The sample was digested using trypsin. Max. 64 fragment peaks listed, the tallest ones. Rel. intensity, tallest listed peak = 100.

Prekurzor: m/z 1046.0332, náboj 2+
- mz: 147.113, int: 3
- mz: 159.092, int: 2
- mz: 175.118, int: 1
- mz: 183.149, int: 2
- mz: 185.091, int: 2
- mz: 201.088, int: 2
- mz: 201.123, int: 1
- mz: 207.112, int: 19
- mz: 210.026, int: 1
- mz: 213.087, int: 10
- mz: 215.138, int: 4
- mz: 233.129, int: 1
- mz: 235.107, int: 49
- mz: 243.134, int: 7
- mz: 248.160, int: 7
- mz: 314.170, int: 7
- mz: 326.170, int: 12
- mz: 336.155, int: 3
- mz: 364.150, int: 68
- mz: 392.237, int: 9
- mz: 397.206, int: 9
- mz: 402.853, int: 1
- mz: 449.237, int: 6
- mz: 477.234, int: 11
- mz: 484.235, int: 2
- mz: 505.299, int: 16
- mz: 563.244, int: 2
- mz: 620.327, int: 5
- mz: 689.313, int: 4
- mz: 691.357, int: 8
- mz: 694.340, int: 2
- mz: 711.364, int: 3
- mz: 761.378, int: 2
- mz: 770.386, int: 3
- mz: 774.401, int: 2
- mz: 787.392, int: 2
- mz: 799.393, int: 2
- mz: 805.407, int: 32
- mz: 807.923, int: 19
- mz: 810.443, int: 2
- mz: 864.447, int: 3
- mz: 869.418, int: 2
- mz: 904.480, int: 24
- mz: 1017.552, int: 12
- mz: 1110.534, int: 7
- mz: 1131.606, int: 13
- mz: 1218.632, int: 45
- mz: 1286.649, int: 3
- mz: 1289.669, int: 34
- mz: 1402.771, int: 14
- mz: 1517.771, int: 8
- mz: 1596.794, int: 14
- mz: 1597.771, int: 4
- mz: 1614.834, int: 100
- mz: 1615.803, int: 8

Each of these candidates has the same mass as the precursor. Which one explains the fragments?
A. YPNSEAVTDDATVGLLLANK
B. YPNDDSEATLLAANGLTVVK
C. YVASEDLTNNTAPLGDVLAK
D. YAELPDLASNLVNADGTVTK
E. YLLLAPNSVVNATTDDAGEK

Candidate D. Matches (b and y ions) = 1 for A, 1 for B, 1 for C, 21 for D and 1 for E.

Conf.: confident
Annotation: 147.113 (y1), 185.091 (PD-CO internal), 201.088 (AE internal), 201.123 (TV internal), 207.112 (a2), 213.087 (PD internal), 215.138 (EL-CO internal), 235.107 (b2), 243.134 (EL internal), 248.160 (y2), 314.170 (AEL internal), 326.170 (LPD internal), 336.155 (a3), 364.150 (b3), 397.206 (PDLA internal), 449.237 (a4), 477.234 (b4), 505.299 (y5), 620.327 (y6), 689.313 (b6), 691.357 (y7), 787.392 (y8-H2O), 799.393 (y16-NH3^2), 805.407 (y8), 807.923 (y16^2), 864.447 (y17^2), 904.480 (y9), 1017.552 (y10), 1131.606 (y11), 1218.632 (y12), 1286.649 (b12), 1289.669 (y13), 1402.771 (y14), 1517.771 (y15), 1596.794 (y16-H2O), 1614.834 (y16)